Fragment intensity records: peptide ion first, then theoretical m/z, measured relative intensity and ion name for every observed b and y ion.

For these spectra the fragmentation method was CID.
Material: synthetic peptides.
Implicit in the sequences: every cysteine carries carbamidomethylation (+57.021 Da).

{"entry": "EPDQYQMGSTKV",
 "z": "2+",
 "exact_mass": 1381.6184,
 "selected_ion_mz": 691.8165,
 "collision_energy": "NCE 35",
 "ions": {"227.103": [3, "b2"],"246.181": [20, "y2"],"342.130": [3, "b3"],"347.229": [19, "y3"],"434.261": [26, "y4"],"457.226": [2, "y8++"],"470.188": [3, "b4"],"491.282": [100, "y5"],"521.255": [7, "y9++"],"578.769": [13, "y10++"],"622.323": [97, "y6"],"627.295": [12, "y11++"],"633.251": [27, "b5"],"633.277": [27, "b11++"],"750.381": [64, "y7"],"761.310": [3, "b6"],"892.351": [3, "b7"],"913.445": [54, "y8"],"949.372": [2, "b8"],"1036.404": [2, "b9"],"1041.503": [6, "y9"],"1137.452": [8, "b10"],"1156.530": [4, "y10"],"1265.547": [1, "b11"]}}

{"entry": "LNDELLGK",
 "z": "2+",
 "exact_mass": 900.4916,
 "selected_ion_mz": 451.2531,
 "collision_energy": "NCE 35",
 "ions": {"147.113": [2, "y1"],"204.134": [32, "y2"],"228.134": [31, "b2"],"280.176": [1, "y5++"],"317.218": [18, "y3"],"337.690": [4, "y6++"],"343.161": [7, "b3"],"394.711": [2, "y7++"],"430.302": [11, "y4"],"472.204": [4, "b4"],"559.345": [12, "y5"],"585.288": [5, "b5"],"674.372": [100, "y6"],"698.372": [12, "b6"],"755.393": [2, "b7"],"788.415": [35, "y7"]}}

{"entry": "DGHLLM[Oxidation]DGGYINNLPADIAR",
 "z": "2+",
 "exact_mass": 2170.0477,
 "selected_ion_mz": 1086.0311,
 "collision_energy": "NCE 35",
 "ions": {"310.115": [2, "b3"],"359.240": [13, "y3"],"423.199": [6, "b4"],"536.283": [12, "b5"],"545.304": [9, "y5"],"642.357": [100, "y6"],"651.793": [1, "b12++"],"683.318": [6, "b6"],"708.814": [1, "b13++"],"755.441": [19, "y7"],"798.345": [27, "b7"],"849.401": [2, "b16++"],"855.367": [7, "b8"],"869.484": [16, "y8"],"912.388": [15, "b9"],"983.527": [40, "y9"],"1000.007": [29, "y18++"],"1028.518": [39, "y19++"],"1075.451": [13, "b10"],"1096.611": [31, "y10"],"1188.535": [14, "b11"],"1259.674": [11, "y11"],"1302.578": [12, "b12"],"1316.696": [9, "y12"],"1373.717": [69, "y13"],"1416.621": [11, "b13"],"1488.744": [24, "y14"],"1529.705": [65, "b14"],"1635.780": [23, "y15"],"1697.795": [3, "b16"],"1748.864": [24, "y16"],"1812.822": [15, "b17"],"1861.948": [9, "y17"],"1925.906": [5, "b18"],"1996.943": [10, "b19"]}}

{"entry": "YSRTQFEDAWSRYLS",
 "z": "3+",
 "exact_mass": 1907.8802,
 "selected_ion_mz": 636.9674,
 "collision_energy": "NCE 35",
 "ions": {"204.106": [1, "b3++"],"219.134": [1, "y2"],"251.103": [1, "b2"],"313.169": [1, "y5++"],"318.659": [1, "b5++"],"382.197": [1, "y3"],"392.193": [1, "b6++"],"406.208": [4, "y6++"],"407.204": [1, "b3"],"441.727": [1, "y7++"],"456.714": [2, "b7++"],"499.241": [2, "y8++"],"508.251": [1, "b4"],"514.228": [3, "b8++"],"538.298": [4, "y4"],"549.746": [16, "b9++"],"625.330": [13, "y5"],"637.296": [1, "y10++"],"642.786": [2, "b10++"],"686.302": [4, "b11++"],"701.325": [1, "y11++"],"764.352": [23, "b12++"],"783.378": [1, "b6"],"811.410": [10, "y6"],"829.900": [1, "y13++"],"845.884": [100, "b13++"],"873.416": [1, "y14++"],"882.447": [2, "y7"],"902.426": [60, "b14++"],"912.421": [2, "b7"],"997.474": [2, "y8"],"1027.448": [2, "b8"],"1098.485": [3, "b9"],"1126.516": [1, "y9"],"1273.585": [1, "y10"],"1284.564": [1, "b10"]}}